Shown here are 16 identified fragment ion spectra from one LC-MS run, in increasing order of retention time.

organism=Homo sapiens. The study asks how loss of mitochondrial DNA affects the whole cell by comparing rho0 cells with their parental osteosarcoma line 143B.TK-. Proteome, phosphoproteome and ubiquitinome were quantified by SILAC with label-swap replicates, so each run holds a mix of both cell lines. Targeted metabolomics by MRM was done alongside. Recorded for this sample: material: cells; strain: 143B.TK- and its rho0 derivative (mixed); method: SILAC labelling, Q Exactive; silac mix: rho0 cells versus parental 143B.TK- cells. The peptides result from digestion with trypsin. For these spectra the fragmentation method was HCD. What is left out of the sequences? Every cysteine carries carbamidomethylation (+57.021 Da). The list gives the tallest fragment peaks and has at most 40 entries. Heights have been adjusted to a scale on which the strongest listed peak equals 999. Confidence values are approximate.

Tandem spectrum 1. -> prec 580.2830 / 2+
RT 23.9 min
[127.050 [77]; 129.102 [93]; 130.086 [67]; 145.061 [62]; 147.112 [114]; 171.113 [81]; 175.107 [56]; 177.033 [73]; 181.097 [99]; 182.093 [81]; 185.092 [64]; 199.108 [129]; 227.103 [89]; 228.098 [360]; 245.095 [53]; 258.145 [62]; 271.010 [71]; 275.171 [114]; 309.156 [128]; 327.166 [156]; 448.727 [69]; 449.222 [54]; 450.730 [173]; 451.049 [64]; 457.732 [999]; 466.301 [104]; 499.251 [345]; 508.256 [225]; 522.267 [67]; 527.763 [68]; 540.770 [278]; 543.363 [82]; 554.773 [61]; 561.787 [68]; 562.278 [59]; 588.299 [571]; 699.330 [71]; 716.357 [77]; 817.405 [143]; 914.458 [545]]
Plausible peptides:
1) (+43.01)-TTPTQPSEQK - 0.99
Fragment matches: 147.112 y1; 275.171 y2; 588.299 y5; 716.357 y6; 817.405 y7; 914.458 y8; 457.732 y8^2+; 508.256 y9^2+; 145.061 b1; 129.102 y1-18; 130.086 y1-17; 258.145 y2-17; 699.330 y6-17; 448.727 y8-18^2+; 449.222 y8-17^2+; 499.251 y9-18^2+; 228.098 b2-18; 171.113 internal TP-28; 181.097 internal TP-18; 185.092 internal PS; 199.108 internal TP; 309.156 internal PTQ-18; 327.166 internal PTQ

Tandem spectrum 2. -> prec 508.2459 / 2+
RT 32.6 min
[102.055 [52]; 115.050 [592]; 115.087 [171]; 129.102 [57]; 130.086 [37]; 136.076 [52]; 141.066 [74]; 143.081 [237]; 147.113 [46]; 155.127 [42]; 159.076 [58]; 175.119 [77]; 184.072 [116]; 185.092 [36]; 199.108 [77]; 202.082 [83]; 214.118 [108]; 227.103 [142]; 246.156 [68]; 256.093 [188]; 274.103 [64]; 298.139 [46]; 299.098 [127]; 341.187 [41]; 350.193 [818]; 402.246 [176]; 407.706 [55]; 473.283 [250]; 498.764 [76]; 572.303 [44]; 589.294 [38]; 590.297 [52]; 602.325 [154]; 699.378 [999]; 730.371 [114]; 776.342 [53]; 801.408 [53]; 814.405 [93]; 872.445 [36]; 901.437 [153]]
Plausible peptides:
1) (+43.01)-ASDPEAGVAR - 0.99
Fragment matches: 175.119 y1; 246.156 y2; 402.246 y4; 473.283 y5; 602.325 y6; 699.378 y7; 350.193 y7^2+; 814.405 y8; 407.706 y8^2+; 901.437 y9; 115.050 b1; 202.082 b2; 341.187 y7-18^2+; 184.072 b2-18; 299.098 b3-18; 199.108 internal PE-28; 227.103 internal PE; 298.139 internal PEA; 102.055 imm(E)

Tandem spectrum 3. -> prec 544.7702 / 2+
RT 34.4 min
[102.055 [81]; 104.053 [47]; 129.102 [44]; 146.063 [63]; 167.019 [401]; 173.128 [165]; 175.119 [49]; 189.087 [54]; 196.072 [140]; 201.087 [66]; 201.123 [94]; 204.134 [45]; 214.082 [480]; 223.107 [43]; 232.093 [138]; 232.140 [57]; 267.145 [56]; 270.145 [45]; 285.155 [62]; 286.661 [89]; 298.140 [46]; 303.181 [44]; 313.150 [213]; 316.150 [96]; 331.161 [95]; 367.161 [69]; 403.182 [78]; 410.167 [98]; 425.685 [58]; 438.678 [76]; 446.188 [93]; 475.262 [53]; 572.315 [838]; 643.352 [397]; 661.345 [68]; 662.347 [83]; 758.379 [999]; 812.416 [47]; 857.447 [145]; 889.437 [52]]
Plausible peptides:
1) (+43.01)-STVDAPTAAGR - 0.99
Fragment matches: 175.119 y1; 232.140 y2; 303.181 y3; 475.262 y5; 572.315 y6; 286.661 y6^2+; 643.352 y7; 758.379 y8; 857.447 y9; 232.093 b2; 331.161 b3; 446.188 b4; 214.082 b2-18; 313.150 b3-18; 173.128 internal TV-28; 201.123 internal TV; 270.145 internal APT; 298.140 internal TVD-18; 316.150 internal TVD

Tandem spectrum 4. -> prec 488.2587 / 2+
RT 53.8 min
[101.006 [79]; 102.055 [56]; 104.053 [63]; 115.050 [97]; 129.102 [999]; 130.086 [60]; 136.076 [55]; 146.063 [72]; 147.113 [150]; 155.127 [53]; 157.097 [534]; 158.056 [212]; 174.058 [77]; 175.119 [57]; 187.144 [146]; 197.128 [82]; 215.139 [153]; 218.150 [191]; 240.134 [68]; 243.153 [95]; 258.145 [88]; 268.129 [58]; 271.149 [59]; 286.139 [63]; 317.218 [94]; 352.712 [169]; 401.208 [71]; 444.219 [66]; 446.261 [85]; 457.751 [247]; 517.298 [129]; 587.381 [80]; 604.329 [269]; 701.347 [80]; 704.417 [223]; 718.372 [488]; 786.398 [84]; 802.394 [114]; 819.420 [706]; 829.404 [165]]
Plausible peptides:
1) (+43.01)-LTNSAEVAK - 0.99
Fragment matches: 147.113 y1; 218.150 y2; 317.218 y3; 446.261 y4; 517.298 y5; 604.329 y6; 718.372 y7; 819.420 y8; 157.097 b1; 258.145 b2; 829.404 b8; 130.086 y1-17; 701.347 y7-17; 802.394 y8-17; 401.208 y8-18^2+; 240.134 b2-18; 129.102 a1; 102.055 imm(E)

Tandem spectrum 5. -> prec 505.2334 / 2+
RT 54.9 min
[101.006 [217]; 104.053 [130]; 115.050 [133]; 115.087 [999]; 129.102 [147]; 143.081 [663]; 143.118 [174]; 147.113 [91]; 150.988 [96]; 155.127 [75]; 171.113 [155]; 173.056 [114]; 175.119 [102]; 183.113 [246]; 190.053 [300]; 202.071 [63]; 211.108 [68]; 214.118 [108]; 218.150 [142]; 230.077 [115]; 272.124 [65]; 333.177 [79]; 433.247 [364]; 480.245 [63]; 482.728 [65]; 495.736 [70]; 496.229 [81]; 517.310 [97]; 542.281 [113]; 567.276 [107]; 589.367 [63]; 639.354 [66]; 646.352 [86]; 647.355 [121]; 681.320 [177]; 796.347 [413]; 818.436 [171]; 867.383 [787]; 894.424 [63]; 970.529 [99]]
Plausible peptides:
1) (+43.01)-VADNSFDAK - 0.99
Fragment matches: 147.113 y1; 218.150 y2; 333.177 y3; 480.245 y4; 567.276 y5; 681.320 y6; 796.347 y7; 867.383 y8; 143.081 b1; 214.118 b2; 129.102 y1-18; 115.087 a1; 496.229 precursor-18^2+; 230.077 internal DN

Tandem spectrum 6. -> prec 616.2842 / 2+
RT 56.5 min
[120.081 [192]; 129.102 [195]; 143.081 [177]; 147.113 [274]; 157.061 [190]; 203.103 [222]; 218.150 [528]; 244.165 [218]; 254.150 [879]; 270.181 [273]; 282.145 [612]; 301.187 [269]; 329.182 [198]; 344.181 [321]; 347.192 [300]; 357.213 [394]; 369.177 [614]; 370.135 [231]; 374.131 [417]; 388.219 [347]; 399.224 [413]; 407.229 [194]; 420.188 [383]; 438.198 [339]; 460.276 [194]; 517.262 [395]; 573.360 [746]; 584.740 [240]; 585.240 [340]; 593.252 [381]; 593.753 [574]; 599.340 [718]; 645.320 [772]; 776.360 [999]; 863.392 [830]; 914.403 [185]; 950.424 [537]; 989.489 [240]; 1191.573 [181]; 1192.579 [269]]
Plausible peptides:
1) (-17.03)-QGISSMQESGPK - 0.99
Fragment matches: 147.113 y1; 244.165 y2; 301.187 y3; 388.219 y4; 517.262 y5; 645.320 y6; 776.360 y7; 863.392 y8; 950.424 y9; 282.145 b3; 369.177 b4; 129.102 y1-18; 438.198 b5-18; 254.150 a3

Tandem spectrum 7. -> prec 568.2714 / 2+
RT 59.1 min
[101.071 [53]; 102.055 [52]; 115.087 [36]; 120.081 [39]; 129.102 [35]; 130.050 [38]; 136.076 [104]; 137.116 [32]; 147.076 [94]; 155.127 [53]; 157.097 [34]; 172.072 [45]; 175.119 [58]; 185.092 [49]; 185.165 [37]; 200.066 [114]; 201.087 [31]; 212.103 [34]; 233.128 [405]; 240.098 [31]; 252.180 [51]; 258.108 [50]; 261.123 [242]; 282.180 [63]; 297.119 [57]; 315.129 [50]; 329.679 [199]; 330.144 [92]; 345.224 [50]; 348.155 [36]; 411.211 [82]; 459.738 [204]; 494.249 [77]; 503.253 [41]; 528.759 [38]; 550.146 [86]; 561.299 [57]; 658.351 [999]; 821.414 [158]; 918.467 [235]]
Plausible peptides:
1) (+43.01)-SSPYPTDVAR - 0.99
Fragment matches: 175.119 y1; 345.224 y3; 561.299 y5; 658.351 y6; 329.679 y6^2+; 821.414 y7; 411.211 y7^2+; 918.467 y8; 459.738 y8^2+; 503.253 y9^2+; 315.129 b3; 494.249 y9-18^2+; 200.066 b2-18; 297.119 b3-18; 157.097 internal SP-28; 185.092 internal SP; 233.128 internal PY-28; 261.123 internal PY; 330.144 internal SPY-18; 348.155 internal SPY; 136.076 imm(Y)

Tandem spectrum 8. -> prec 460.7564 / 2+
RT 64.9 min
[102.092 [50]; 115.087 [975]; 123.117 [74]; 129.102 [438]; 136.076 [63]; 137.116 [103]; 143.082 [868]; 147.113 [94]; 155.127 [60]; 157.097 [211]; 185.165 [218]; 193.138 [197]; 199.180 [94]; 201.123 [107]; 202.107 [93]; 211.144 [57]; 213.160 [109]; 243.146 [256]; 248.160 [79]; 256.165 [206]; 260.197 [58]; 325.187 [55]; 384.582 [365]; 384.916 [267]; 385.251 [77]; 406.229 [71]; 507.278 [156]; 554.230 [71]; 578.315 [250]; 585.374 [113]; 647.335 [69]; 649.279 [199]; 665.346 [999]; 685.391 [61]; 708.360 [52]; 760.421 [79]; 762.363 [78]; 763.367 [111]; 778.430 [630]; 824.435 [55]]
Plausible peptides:
1) (+43.01)-VLSATSATK - 0.99
Fragment matches: 147.113 y1; 248.160 y2; 406.229 y4; 507.278 y5; 578.315 y6; 665.346 y7; 778.430 y8; 143.082 b1; 256.165 b2; 129.102 y1-18; 647.335 y7-18; 760.421 y8-18; 325.187 b3-18; 115.087 a1; 201.123 internal LS

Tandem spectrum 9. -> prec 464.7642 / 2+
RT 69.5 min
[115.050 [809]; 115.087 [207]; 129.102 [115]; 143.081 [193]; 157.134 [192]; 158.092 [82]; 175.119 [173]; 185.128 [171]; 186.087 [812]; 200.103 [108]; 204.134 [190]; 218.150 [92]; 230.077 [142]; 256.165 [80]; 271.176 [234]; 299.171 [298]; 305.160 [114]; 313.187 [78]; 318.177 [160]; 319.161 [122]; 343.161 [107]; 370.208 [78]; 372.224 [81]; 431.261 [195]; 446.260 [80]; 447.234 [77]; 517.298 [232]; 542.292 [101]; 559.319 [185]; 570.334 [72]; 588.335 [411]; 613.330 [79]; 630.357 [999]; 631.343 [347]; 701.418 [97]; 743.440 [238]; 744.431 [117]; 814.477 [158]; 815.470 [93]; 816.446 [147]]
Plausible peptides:
1) (+43.01)-AAIAQLNGK - 0.99
Fragment matches: 204.134 y2; 318.177 y3; 431.261 y4; 559.319 y5; 630.357 y6; 743.440 y7; 372.224 y7^2+; 814.477 y8; 115.050 b1; 186.087 b2; 299.171 b3; 370.208 b4; 129.102 y1-18; 542.292 y5-17; 613.330 y6-17; 158.092 a2; 271.176 a3; 157.134 internal AI-28; 185.128 internal AI; 200.103 internal AQ; 256.165 internal AIA; 313.187 internal IAQ

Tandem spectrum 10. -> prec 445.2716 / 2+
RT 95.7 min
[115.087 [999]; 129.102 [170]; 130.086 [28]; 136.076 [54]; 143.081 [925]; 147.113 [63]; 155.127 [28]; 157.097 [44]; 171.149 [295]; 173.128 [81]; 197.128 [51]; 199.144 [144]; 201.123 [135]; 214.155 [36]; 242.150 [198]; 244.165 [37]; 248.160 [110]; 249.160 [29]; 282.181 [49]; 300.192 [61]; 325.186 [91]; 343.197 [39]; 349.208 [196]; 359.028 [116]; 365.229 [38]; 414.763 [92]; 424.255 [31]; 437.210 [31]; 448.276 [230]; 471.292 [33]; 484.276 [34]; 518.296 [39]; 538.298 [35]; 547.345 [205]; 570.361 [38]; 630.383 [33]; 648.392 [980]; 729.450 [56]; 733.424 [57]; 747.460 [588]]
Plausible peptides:
1) (+43.01)-VVTVVTTK - 0.99
Fragment matches: 147.113 y1; 248.160 y2; 349.208 y3; 448.276 y4; 547.345 y5; 648.392 y6; 747.460 y7; 143.081 b1; 242.150 b2; 343.197 b3; 129.102 y1-18; 130.086 y1-17; 630.383 y6-18; 729.450 y7-18; 365.229 y7-18^2+; 325.186 b3-18; 424.255 b4-18; 115.087 a1; 214.155 a2; 171.149 internal VV-28; 173.128 internal VT-28; 199.144 internal VV; 201.123 internal VT; 282.181 internal VTV-18; 300.192 internal VTV

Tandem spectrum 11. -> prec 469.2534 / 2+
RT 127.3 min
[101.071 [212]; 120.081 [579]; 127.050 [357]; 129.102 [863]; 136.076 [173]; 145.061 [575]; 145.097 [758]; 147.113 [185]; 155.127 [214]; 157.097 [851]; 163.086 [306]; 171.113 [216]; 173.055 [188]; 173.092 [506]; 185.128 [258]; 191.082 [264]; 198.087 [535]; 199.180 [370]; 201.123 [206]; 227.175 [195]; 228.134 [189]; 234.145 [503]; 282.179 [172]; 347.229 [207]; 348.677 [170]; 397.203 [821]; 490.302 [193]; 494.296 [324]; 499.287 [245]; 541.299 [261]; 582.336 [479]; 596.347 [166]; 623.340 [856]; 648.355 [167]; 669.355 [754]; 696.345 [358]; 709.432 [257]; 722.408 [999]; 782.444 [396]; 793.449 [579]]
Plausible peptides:
1) (+43.01)-TAVEFLSK - 0.99
Fragment matches: 147.113 y1; 234.145 y2; 347.229 y3; 494.296 y4; 623.340 y5; 722.408 y6; 793.449 y7; 145.061 b1; 129.102 y1-18; 198.087 b2-18; 120.081 imm(F)

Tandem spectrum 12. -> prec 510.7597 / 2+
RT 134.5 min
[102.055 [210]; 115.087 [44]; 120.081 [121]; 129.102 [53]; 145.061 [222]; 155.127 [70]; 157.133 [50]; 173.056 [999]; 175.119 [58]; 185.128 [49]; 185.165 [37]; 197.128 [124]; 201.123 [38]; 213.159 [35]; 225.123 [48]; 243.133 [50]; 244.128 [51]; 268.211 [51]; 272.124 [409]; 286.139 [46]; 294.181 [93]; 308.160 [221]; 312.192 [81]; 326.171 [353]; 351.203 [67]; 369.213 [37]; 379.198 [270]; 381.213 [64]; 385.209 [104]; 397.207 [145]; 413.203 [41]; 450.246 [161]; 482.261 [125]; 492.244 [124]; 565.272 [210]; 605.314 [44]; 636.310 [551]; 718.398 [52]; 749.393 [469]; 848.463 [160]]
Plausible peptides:
1) (+43.01)-EVLADFQR - 0.99
Fragment matches: 175.119 y1; 450.246 y3; 565.272 y4; 636.310 y5; 749.393 y6; 848.463 y7; 173.056 b1; 272.124 b2; 385.209 b3; 145.061 a1; 244.128 a2; 157.133 internal LA-28; 185.128 internal LA; 185.165 internal VL-28; 213.159 internal VL; 102.055 imm(E); 120.081 imm(F)

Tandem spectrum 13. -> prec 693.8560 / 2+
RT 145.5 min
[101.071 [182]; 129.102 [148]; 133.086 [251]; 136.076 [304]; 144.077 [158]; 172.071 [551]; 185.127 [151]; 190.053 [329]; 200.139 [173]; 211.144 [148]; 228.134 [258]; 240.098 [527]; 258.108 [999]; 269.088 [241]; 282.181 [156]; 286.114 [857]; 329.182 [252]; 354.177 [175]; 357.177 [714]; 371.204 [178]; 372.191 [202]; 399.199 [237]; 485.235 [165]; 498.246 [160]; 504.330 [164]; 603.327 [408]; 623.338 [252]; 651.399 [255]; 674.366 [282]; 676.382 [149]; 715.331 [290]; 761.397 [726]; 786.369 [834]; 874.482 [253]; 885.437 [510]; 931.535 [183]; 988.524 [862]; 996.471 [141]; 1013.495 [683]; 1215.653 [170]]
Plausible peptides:
1) (+43.01)-QNINLSAPIMSR - 0.90
Fragment matches: 603.327 y5; 674.366 y6; 761.397 y7; 874.482 y8; 988.524 y9; 1215.653 y11; 172.071 b1; 286.114 b2; 399.199 b3; 269.088 b2-17; 144.077 a1; 371.204 a3; 282.181 internal API; 101.071 imm(Q)

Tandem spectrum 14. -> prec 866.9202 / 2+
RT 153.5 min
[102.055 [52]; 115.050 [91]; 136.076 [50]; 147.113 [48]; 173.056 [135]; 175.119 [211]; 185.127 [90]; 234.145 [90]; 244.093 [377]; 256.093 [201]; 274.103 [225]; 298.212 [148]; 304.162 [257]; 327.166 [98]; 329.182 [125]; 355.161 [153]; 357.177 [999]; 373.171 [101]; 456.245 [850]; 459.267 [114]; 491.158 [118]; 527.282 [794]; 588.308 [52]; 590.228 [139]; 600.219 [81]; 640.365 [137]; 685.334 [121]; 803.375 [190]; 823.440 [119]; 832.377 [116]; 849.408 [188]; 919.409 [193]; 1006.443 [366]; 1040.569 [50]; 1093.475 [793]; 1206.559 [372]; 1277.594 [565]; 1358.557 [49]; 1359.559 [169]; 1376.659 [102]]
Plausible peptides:
1) (+43.01)-AELVAISSSEDEGNLR - 0.99
Fragment matches: 175.119 y1; 459.267 y4; 588.308 y5; 832.377 y7; 919.409 y8; 1006.443 y9; 1093.475 y10; 1206.559 y11; 1277.594 y12; 1376.659 y13; 115.050 b1; 244.093 b2; 357.177 b3; 456.245 b4; 527.282 b5; 640.365 b6; 329.182 a3; 185.127 internal AI; 102.055 imm(E)

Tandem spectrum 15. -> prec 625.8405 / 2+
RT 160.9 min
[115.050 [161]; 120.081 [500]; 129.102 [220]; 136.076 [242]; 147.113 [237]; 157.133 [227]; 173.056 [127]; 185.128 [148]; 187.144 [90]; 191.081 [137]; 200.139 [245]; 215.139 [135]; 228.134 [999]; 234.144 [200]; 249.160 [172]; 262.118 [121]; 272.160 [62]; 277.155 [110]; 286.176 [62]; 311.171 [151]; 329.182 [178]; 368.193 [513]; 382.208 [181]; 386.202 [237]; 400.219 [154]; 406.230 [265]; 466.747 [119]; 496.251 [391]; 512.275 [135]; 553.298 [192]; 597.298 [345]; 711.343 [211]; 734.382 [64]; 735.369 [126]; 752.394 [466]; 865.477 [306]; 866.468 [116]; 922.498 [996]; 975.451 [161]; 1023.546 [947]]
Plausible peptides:
1) (+43.01)-AITGIQAFTASK - 0.99
Fragment matches: 147.113 y1; 234.144 y2; 406.230 y4; 553.298 y5; 752.394 y7; 865.477 y8; 922.498 y9; 1023.546 y10; 512.275 y10^2+; 115.050 b1; 228.134 b2; 329.182 b3; 386.202 b4; 129.102 y1-18; 734.382 y7-18; 735.369 y7-17; 311.171 b3-18; 368.193 b4-18; 200.139 a2; 187.144 internal IT-28; 215.139 internal IT; 272.160 internal ITG; 400.219 internal TGIQ; 120.081 imm(F)

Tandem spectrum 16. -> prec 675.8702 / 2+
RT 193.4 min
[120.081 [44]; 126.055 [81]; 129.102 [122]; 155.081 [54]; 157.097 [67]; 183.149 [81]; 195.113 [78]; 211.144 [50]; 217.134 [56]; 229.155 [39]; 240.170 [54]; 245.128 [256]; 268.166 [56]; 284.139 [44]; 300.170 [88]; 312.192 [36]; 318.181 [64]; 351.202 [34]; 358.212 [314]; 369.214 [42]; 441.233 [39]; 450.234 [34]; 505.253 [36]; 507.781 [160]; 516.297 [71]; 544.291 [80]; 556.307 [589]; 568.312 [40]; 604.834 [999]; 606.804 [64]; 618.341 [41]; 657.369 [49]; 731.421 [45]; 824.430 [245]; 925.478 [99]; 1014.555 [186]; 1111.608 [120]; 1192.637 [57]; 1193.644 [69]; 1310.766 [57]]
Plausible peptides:
1) (+43.01)-VPPPWLIAMQR - 0.99
Fragment matches: 505.253 y4; 618.341 y5; 731.421 y6; 1014.555 y8; 507.781 y8^2+; 1111.608 y9; 556.307 y9^2+; 604.834 y10^2+; 195.113 internal PP; 284.139 internal PW; 300.170 internal WL